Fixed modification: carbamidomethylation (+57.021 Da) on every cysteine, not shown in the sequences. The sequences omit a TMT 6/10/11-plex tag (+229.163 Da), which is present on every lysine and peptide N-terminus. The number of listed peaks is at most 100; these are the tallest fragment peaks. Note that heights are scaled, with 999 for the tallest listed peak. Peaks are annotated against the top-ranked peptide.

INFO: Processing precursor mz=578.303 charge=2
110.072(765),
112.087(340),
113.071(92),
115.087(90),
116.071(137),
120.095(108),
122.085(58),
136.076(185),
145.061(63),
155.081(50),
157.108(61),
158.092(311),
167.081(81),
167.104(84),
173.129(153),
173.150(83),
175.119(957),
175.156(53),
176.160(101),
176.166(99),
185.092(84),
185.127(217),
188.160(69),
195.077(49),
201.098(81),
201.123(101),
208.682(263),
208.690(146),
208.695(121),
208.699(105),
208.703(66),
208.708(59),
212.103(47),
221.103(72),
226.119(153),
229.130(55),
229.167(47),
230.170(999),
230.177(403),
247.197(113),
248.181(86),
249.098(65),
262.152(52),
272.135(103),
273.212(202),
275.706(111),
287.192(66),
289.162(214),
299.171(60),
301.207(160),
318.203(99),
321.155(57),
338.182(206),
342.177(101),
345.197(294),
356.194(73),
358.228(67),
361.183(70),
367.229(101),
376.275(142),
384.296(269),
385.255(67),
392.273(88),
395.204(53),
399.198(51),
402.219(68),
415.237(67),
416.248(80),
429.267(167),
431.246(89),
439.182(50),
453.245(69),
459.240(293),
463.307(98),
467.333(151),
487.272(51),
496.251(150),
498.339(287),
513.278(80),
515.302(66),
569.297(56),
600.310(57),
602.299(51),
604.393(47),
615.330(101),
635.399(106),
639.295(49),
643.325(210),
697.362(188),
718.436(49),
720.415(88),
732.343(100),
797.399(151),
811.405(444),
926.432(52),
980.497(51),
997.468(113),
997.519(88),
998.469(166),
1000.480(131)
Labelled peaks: {"230.170": "tag ion", "175.119": "y1", "811.405": "y8", "112.087": "imm(R-NH3)", "158.092": "y1-NH3", "345.197": "b1", "459.240": "b2", "643.325": "b4", "697.362": "y7", "797.399": "b6", "496.251": "y5-NH3", "342.177": "y3-NH3", "615.330": "a4", "431.246": "a2", "513.278": "y5", "157.108": "y1-H2O", "600.310": "y6", "569.297": "p-H2O++", "262.152": "y2", "399.198": "y4-NH3"}
Best hit: DNPSPGPSR
Estimated probability: 99%
PTMs: only the fixed ones
Elemental formula: C45[13C]4H79N14[15N]O17
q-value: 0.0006
Source protein: Cell death regulator Aven (AVEN, Q9NQS1)
Taxon: Homo sapiens
Neutral mass: 1154.591 Da

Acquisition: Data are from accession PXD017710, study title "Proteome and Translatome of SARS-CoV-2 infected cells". Organism(s): Homo sapiens. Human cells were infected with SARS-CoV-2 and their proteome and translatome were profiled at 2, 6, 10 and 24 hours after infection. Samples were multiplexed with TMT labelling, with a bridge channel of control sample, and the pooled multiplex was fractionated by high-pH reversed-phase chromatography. The sample: run type: fraction series; material: cells; fraction: 1. Proteins were digested with trypsin. Fragmentation: HCD; instrument: Q Exactive HF.